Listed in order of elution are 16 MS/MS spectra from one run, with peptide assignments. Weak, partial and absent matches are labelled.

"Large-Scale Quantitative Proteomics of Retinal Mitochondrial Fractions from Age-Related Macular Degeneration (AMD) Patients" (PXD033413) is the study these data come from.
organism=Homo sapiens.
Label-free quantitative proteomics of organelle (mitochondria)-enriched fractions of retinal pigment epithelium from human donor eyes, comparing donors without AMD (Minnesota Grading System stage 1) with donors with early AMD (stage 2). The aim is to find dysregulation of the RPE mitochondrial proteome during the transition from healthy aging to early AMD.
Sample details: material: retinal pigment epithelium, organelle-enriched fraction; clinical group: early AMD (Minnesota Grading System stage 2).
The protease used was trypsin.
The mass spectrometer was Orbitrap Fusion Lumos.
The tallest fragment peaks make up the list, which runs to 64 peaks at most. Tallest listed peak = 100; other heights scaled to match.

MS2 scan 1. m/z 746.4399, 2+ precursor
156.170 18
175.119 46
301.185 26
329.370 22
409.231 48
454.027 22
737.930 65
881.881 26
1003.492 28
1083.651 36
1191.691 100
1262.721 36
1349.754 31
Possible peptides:
* TAKPKPTKKAEHR | 60%
* none of these | 40%
Marked peaks:
156.170 18 ?
175.119 46 y1
301.185 26 b3
329.370 22 ?
409.231 48 ?
454.027 22 ?
737.930 65 prec-17^2
881.881 26 ?
1003.492 28 ?
1083.651 36 ?
1191.691 100 y10
1262.721 36 ?
1349.754 31 ?

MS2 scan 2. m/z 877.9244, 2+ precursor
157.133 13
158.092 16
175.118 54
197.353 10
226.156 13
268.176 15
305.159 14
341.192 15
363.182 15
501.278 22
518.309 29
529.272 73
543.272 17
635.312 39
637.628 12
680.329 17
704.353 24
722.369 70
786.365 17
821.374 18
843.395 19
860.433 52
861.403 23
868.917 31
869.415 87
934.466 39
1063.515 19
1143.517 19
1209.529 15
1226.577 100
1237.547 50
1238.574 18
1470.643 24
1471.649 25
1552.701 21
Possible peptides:
* KREDYESQSNPVFR | 90%
Marked peaks:
157.133 13 ?
158.092 16 y1-17
175.118 54 y1
197.353 10 ?
226.156 13 ?
268.176 15 b2-17
305.159 14 y2-17
341.192 15 ?
363.182 15 ?
501.278 22 y4-17
518.309 29 y4
529.272 73 b4
543.272 17 ?
635.312 39 ?
637.628 12 ?
680.329 17 ?
704.353 24 ?
722.369 70 ?
786.365 17 ?
821.374 18 b6
843.395 19 ?
860.433 52 ?
861.403 23 ?
868.917 31 prec-18^2
869.415 87 prec-17^2
934.466 39 y8
1063.515 19 y9
1143.517 19 ?
1209.529 15 ?
1226.577 100 y10
1237.547 50 b10
1238.574 18 ?
1470.643 24 y12
1471.649 25 y12 isotope
1552.701 21 ?
Further peaks fit a co-eluting peptide: ALLNNSHYYHMAHGK (2+), giving 341.192 (y3); 543.272 (y5); 680.329 (y6); 843.395 (y7); 1143.517 (y9); 1552.701 (b13)

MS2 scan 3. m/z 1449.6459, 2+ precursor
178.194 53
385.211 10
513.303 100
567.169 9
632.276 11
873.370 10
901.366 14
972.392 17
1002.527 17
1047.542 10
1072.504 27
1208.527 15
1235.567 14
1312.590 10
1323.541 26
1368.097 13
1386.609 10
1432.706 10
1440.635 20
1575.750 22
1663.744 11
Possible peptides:
* YGEGGHYHAHVDSGPVYPETIC[Carbamidomethyl]SHTK | 90%
Marked peaks:
178.194 53 ?
385.211 10 ?
513.303 100 ?
567.169 9 ?
632.276 11 y5
873.370 10 ?
901.366 14 b8
972.392 17 b9
1002.527 17 ?
1047.542 10 ?
1072.504 27 y9
1208.527 15 b11
1235.567 14 y10
1312.590 10 ?
1323.541 26 b12
1368.097 13 y25^2
1386.609 10 ?
1432.706 10 ?
1440.635 20 prec-18^2
1575.750 22 y14
1663.744 11 b16

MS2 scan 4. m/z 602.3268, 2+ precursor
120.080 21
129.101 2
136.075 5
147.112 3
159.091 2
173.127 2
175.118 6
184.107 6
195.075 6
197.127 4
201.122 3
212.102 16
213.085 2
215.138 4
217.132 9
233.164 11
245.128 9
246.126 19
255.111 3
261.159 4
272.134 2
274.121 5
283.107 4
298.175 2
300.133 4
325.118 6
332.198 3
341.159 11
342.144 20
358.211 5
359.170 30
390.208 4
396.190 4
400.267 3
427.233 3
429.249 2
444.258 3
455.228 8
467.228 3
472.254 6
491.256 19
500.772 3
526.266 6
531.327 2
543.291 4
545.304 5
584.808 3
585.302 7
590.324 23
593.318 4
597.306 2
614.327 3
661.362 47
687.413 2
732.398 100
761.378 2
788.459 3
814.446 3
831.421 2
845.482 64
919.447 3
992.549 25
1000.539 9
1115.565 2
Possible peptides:
* NPFLAAVTTNR | 99%
Marked peaks:
120.080 21 imm. F
129.101 2 ?
136.075 5 ?
147.112 3 ?
159.091 2 ?
173.127 2 int VT-28
175.118 6 y1
184.107 6 a2
195.075 6 b2-17
197.127 4 ?
201.122 3 int VT
212.102 16 b2
213.085 2 ?
215.138 4 ?
217.132 9 int PF-28
233.164 11 int FL-28
245.128 9 int PF
246.126 19 ?
255.111 3 ?
261.159 4 int FL
272.134 2 y2-17
274.121 5 ?
283.107 4 ?
298.175 2 ?
300.133 4 ?
325.118 6 ?
332.198 3 int FLA
341.159 11 b3-18
342.144 20 b3-17
358.211 5 int PFL
359.170 30 b3
390.208 4 y3
396.190 4 ?
400.267 3 ?
427.233 3 ?
429.249 2 int PFLA
444.258 3 a4
455.228 8 b4-17
467.228 3 ?
472.254 6 b4
491.256 19 y4
500.772 3 ?
526.266 6 b5-17
531.327 2 ?
543.291 4 b5
545.304 5 y10^2
584.808 3 ?
585.302 7 ?
590.324 23 y5
593.318 4 prec-18^2
597.306 2 b6-17
614.327 3 b6
661.362 47 y6
687.413 2 ?
732.398 100 y7
761.378 2 ?
788.459 3 ?
814.446 3 b8
831.421 2 ?
845.482 64 y8
919.447 3 ?
992.549 25 y9
1000.539 9 ?
1115.565 2 ?

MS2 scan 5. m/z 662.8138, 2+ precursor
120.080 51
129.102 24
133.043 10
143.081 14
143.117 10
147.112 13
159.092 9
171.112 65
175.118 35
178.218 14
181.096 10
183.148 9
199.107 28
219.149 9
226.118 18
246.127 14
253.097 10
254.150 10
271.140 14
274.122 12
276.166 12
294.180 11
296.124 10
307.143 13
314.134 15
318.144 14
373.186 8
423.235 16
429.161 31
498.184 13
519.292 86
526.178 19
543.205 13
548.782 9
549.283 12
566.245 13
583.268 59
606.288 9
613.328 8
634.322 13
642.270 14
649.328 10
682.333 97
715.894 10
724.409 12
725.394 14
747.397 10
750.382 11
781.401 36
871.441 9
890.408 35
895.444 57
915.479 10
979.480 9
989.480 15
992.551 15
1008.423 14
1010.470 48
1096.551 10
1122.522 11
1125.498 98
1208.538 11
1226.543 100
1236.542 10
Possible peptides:
* TSFVGSYYLC[Carbamidomethyl]K | 90%
Marked peaks:
120.080 51 imm. F
129.102 24 y1-18
133.043 10 imm. C(cam)
143.081 14 ?
143.117 10 ?
147.112 13 y1
159.092 9 ?
171.112 65 ?
175.118 35 ?
178.218 14 ?
181.096 10 ?
183.148 9 ?
199.107 28 ?
219.149 9 ?
226.118 18 ?
246.127 14 ?
253.097 10 ?
254.150 10 ?
271.140 14 ?
274.122 12 ?
276.166 12 ?
294.180 11 ?
296.124 10 ?
307.143 13 y2
314.134 15 ?
318.144 14 b3-18
373.186 8 ?
423.235 16 ?
429.161 31 ?
498.184 13 ?
519.292 86 ?
526.178 19 ?
543.205 13 ?
548.782 9 ?
549.283 12 ?
566.245 13 ?
583.268 59 ?
606.288 9 ?
613.328 8 ?
634.322 13 ?
642.270 14 ?
649.328 10 ?
682.333 97 ?
715.894 10 ?
724.409 12 ?
725.394 14 ?
747.397 10 ?
750.382 11 ?
781.401 36 ?
871.441 9 ?
890.408 35 y7
895.444 57 ?
915.479 10 ?
979.480 9 ?
989.480 15 y8
992.551 15 ?
1008.423 14 ?
1010.470 48 ?
1096.551 10 ?
1122.522 11 ?
1125.498 98 ?
1208.538 11 ?
1226.543 100 ?
1236.542 10 ?
Further peaks fit a co-eluting peptide: AAQIGAHTLSGAC[Carbamidomethyl]LDPGAFK (3+), giving 143.081 (b2); 271.140 (b3); 294.180 (y2); 519.292 (y5); 634.322 (y6); 1122.522 (y11)

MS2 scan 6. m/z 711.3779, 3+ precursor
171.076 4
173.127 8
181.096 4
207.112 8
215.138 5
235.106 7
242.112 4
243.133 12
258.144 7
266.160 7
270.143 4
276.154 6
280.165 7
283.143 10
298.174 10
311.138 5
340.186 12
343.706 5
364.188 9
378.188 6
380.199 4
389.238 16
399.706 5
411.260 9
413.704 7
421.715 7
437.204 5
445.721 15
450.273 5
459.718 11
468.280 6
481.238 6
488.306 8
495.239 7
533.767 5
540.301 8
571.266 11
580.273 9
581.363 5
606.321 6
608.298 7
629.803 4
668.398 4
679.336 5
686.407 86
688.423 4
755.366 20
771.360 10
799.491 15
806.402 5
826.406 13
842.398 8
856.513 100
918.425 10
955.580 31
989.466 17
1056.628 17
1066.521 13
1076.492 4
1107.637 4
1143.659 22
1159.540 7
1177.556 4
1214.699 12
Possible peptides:
* HKGGPMFYASTVGLPTVLEK | 99%
Marked peaks:
171.076 4 ?
173.127 8 ?
181.096 4 ?
207.112 8 int YA-28
215.138 5 int LE-28
235.106 7 int YA
242.112 4 ?
243.133 12 int LE
258.144 7 y2-18
266.160 7 b2
270.143 4 ?
276.154 6 y2
280.165 7 int PTV-18
283.143 10 int FY-28
298.174 10 int PTV
311.138 5 int FY
340.186 12 ?
343.706 5 y6^2
364.188 9 ?
378.188 6 b7^2
380.199 4 b4
389.238 16 y3
399.706 5 ?
411.260 9 int LPTV
413.704 7 ?
421.715 7 ?
437.204 5 ?
445.721 15 ?
450.273 5 ?
459.718 11 b8^2
468.280 6 ?
481.238 6 ?
488.306 8 y4
495.239 7 b9^2
533.767 5 ?
540.301 8 int PTVLE
571.266 11 ?
580.273 9 b11-18^2
581.363 5 ?
606.321 6 ?
608.298 7 b6
629.803 4 b12-18^2
668.398 4 y6-18
679.336 5 ?
686.407 86 y6
688.423 4 ?
755.366 20 b7
771.360 10 ?
799.491 15 y7
806.402 5 ?
826.406 13 ?
842.398 8 ?
856.513 100 y8
918.425 10 b8
955.580 31 y9
989.466 17 b9
1056.628 17 y10
1066.521 13 ?
1076.492 4 b10
1107.637 4 ?
1143.659 22 y11
1159.540 7 b11-18
1177.556 4 b11
1214.699 12 y12

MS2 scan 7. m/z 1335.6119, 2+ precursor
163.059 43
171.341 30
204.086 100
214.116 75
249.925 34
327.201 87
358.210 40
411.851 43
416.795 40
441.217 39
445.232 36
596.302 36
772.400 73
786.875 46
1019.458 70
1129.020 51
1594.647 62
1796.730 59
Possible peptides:
* VNLIYGTISDGC[Carbamidomethyl]TEQSC[Carbamidomethyl]PVMSGGPK | 90%
Marked peaks:
163.059 43 ?
171.341 30 ?
204.086 100 ?
214.116 75 b2
249.925 34 ?
327.201 87 b3
358.210 40 y4
411.851 43 ?
416.795 40 ?
441.217 39 ?
445.232 36 y5
596.302 36 ?
772.400 73 y8
786.875 46 ?
1019.458 70 y10
1129.020 51 ?
1594.647 62 y15
1796.730 59 y17

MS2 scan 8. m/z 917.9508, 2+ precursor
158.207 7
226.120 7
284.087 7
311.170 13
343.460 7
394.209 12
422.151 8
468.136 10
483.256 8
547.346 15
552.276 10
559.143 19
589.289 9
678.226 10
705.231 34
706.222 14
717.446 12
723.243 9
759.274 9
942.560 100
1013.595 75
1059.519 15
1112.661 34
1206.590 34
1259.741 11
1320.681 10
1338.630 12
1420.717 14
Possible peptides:
* EGDC[Carbamidomethyl]NFVAPQGISSIIK | 90%
Marked peaks:
158.207 7 ?
226.120 7 int PQ
284.087 7 b3-18
311.170 13 ?
343.460 7 ?
394.209 12 ?
422.151 8 int C[Carbamidomethyl]NF
468.136 10 ?
483.256 8 int PQGIS
547.346 15 y5
552.276 10 ?
559.143 19 b5-17
589.289 9 ?
678.226 10 ?
705.231 34 b6-18
706.222 14 b6-17
717.446 12 y7
723.243 9 b6
759.274 9 ?
942.560 100 y9
1013.595 75 y10
1059.519 15 ?
1112.661 34 y11
1206.590 34 ?
1259.741 11 y12
1320.681 10 ?
1338.630 12 ?
1420.717 14 ?

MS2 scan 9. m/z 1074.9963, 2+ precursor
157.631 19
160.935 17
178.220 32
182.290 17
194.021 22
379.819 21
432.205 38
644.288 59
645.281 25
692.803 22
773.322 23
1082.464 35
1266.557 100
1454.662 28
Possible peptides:
* LSSLFFSTPSPPEDPDC[Carbamidomethyl]PR | 60%
* none of these | 40%
Marked peaks:
157.631 19 ?
160.935 17 ?
178.220 32 ?
182.290 17 ?
194.021 22 ?
379.819 21 ?
432.205 38 y3
644.288 59 y5
645.281 25 ?
692.803 22 ?
773.322 23 ?
1082.464 35 y9
1266.557 100 y11
1454.662 28 ?

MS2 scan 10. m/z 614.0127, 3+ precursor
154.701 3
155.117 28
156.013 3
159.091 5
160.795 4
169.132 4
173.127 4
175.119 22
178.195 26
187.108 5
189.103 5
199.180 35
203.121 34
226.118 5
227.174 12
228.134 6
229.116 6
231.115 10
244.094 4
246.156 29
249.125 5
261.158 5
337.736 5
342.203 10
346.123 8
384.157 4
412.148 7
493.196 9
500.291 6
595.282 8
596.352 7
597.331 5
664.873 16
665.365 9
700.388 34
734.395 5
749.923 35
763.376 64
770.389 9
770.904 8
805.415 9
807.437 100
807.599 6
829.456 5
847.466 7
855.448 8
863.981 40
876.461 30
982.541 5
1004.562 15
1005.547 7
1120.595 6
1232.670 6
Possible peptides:
* ILDVASLEVLNEVNRR | 90%
Marked peaks:
154.701 3 ?
155.117 28 ?
156.013 3 ?
159.091 5 ?
160.795 4 ?
169.132 4 ?
173.127 4 ?
175.119 22 y1
178.195 26 ?
187.108 5 ?
189.103 5 ?
199.180 35 a2
203.121 34 ?
226.118 5 ?
227.174 12 b2
228.134 6 int LN
229.116 6 ?
231.115 10 ?
244.094 4 int NE
246.156 29 ?
249.125 5 ?
261.158 5 ?
337.736 5 ?
342.203 10 b3
346.123 8 ?
384.157 4 ?
412.148 7 ?
493.196 9 ?
500.291 6 y8^2
595.282 8 ?
596.352 7 ?
597.331 5 ?
664.873 16 y11^2
665.365 9 ?
700.388 34 y12^2
734.395 5 ?
749.923 35 y13^2
763.376 64 ?
770.389 9 y6-17
770.904 8 ?
805.415 9 ?
807.437 100 y14^2
807.599 6 ?
829.456 5 ?
847.466 7 ?
855.448 8 ?
863.981 40 y15^2
876.461 30 ?
982.541 5 y8-17
1004.562 15 ?
1005.547 7 ?
1120.595 6 ?
1232.670 6 ?

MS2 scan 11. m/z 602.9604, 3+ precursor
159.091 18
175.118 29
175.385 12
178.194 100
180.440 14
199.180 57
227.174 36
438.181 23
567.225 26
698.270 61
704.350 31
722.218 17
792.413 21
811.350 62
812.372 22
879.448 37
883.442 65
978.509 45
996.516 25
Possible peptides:
* AQSHQLFAIIMEC[Carbamidomethyl]MK | 90%
Marked peaks:
159.091 18 ?
175.118 29 ?
175.385 12 ?
178.194 100 ?
180.440 14 ?
199.180 57 int II-28
227.174 36 int II
438.181 23 y3
567.225 26 y4
698.270 61 y5
704.350 31 ?
722.218 17 ?
792.413 21 ?
811.350 62 y6
812.372 22 ?
879.448 37 ?
883.442 65 b8
978.509 45 b9-18
996.516 25 b9

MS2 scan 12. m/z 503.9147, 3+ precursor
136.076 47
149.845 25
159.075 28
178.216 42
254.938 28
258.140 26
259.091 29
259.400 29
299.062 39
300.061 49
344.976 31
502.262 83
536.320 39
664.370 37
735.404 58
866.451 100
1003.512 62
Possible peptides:
* MDFIHMAQFLTR | 90%
Marked peaks:
136.076 47 ?
149.845 25 ?
159.075 28 ?
178.216 42 ?
254.938 28 ?
258.140 26 ?
259.091 29 ?
259.400 29 ?
299.062 39 ?
300.061 49 ?
344.976 31 ?
502.262 83 y8^2
536.320 39 y4
664.370 37 y5
735.404 58 y6
866.451 100 y7
1003.512 62 y8

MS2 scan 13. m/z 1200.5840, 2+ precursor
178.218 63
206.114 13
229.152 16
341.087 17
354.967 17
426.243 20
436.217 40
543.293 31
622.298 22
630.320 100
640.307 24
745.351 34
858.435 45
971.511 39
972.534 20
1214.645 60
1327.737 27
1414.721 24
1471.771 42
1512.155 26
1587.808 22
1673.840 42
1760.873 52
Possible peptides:
* EGPLGWSSDGSLGSVLLDSPSSPR | 90%
Marked peaks:
178.218 63 ?
206.114 13 ?
229.152 16 ?
341.087 17 ?
354.967 17 ?
426.243 20 ?
436.217 40 b5-18
543.293 31 y5
622.298 22 b6-18
630.320 100 y6
640.307 24 b6
745.351 34 y7
858.435 45 y8
971.511 39 y9
972.534 20 ?
1214.645 60 y12
1327.737 27 y13
1414.721 24 ?
1471.771 42 y15
1512.155 26 ?
1587.808 22 ?
1673.840 42 y17
1760.873 52 y18

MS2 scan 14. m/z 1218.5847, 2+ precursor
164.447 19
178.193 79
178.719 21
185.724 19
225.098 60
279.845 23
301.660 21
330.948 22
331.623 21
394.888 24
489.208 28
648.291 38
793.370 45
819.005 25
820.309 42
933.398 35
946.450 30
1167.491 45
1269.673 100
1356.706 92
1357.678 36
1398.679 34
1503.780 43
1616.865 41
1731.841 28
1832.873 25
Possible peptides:
* HSTYDTDLFSPLLNAIQQGC[Carbamidomethyl]R | 90%
Marked peaks:
164.447 19 ?
178.193 79 ?
178.719 21 ?
185.724 19 ?
225.098 60 b2
279.845 23 ?
301.660 21 ?
330.948 22 ?
331.623 21 ?
394.888 24 ?
489.208 28 b4
648.291 38 y5
793.370 45 ?
819.005 25 ?
820.309 42 b7
933.398 35 b8
946.450 30 y8
1167.491 45 b10
1269.673 100 y11
1356.706 92 y12
1357.678 36 ?
1398.679 34 ?
1503.780 43 y13
1616.865 41 y14
1731.841 28 ?
1832.873 25 ?

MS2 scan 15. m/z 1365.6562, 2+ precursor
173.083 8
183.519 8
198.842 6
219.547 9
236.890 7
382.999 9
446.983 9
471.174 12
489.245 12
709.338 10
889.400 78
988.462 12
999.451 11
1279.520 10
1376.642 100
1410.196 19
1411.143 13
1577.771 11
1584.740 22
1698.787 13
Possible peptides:
* LLSYMGLDFNSLPYQVPTSDEGGAR | 60%
* none of these | 40%
Marked peaks:
173.083 8 ?
183.519 8 ?
198.842 6 ?
219.547 9 ?
236.890 7 ?
382.999 9 ?
446.983 9 ?
471.174 12 ?
489.245 12 y5
709.338 10 ?
889.400 78 y9
988.462 12 y10
999.451 11 ?
1279.520 10 ?
1376.642 100 y13
1410.196 19 ?
1411.143 13 ?
1577.771 11 ?
1584.740 22 ?
1698.787 13 ?

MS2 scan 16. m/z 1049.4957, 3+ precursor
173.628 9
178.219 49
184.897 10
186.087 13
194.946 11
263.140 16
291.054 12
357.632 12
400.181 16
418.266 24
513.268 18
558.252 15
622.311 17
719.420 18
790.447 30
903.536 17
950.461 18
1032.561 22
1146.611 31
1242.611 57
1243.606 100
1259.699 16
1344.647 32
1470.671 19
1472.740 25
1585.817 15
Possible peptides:
* GQDM[Oxidation]ETEAHQNKLEEMINELAVAMTAVK | 60%
* GQDMETEAHQNKLEEM[Oxidation]INELAVAMTAVK | 30%
Same sequence; the site is what is uncertain.
Marked peaks under the best match:
173.628 9 ?
178.219 49 ?
184.897 10 ?
186.087 13 b2
194.946 11 ?
263.140 16 ?
291.054 12 ?
357.632 12 ?
400.181 16 ?
418.266 24 y4
513.268 18 ?
558.252 15 ?
622.311 17 ?
719.420 18 y7
790.447 30 y8
903.536 17 y9
950.461 18 ?
1032.561 22 y10
1146.611 31 y11
1242.611 57 ?
1243.606 100 ?
1259.699 16 y12
1344.647 32 ?
1470.671 19 ?
1472.740 25 ?
1585.817 15 ?